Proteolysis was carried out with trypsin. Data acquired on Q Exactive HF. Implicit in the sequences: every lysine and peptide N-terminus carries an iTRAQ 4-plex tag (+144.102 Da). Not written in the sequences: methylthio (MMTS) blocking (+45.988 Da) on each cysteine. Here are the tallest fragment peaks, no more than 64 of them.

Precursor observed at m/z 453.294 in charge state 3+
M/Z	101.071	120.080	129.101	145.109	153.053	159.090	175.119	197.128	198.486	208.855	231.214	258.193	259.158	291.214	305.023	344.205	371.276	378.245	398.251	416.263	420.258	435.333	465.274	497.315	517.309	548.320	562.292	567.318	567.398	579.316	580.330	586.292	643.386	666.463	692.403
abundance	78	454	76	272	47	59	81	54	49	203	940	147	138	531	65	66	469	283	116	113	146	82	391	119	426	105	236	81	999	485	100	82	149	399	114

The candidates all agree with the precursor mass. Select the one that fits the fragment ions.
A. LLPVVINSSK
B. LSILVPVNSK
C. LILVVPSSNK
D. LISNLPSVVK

Option: A; peptide: LLPVVINSSK. b and y ions matched in the spectrum: 9 for A, 3 for B, 4 for C and 3 for D.

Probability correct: 0.99
Ions assigned:
291.214 → y1
378.245 → y2
465.274 → y3
579.316 → y4
692.403 → y5
258.193 → b1
371.276 → b2
567.398 → b4
666.463 → b5
562.292 → y4-NH3
197.128 → internal-PV
145.109 → tag ion